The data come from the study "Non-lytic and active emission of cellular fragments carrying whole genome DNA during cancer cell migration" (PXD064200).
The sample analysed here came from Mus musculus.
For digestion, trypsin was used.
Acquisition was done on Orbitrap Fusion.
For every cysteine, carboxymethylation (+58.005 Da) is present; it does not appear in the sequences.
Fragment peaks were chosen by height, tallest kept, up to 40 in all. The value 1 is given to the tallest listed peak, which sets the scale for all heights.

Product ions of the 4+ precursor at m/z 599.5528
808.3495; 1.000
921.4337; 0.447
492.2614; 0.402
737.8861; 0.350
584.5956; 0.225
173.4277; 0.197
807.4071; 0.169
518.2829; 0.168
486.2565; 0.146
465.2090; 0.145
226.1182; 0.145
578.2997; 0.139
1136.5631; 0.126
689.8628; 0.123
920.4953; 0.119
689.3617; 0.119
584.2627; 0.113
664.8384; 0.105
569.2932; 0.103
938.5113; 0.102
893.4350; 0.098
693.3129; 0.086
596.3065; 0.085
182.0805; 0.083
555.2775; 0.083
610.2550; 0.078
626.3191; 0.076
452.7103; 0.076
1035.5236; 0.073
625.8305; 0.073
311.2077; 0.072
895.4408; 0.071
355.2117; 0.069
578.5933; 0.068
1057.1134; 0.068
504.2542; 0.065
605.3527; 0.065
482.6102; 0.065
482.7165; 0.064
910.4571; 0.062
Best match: [Formyl]-AVEHLDDLPGALSELSDLHAHK [leaning]
Precursor neutral mass: 2394.182 Da
What each peak is: internal PGA (226.1182) | y3 (355.2117) | b4 (465.2090) | y4 (492.2614) | internal PGALSE (555.2775) | b5 (578.2997) | y5 (605.3527) | b13-H2O 2+ (664.8384) | y13 2+ (689.3617) | y13 2+ M+1 (689.8628) | b6 (693.3129) | y14 2+ (737.8861) | y7 (807.4071) | b7 (808.3495) | a8 (893.4350) | y8 (920.4953) | b8 (921.4337) | y10 (1136.5631)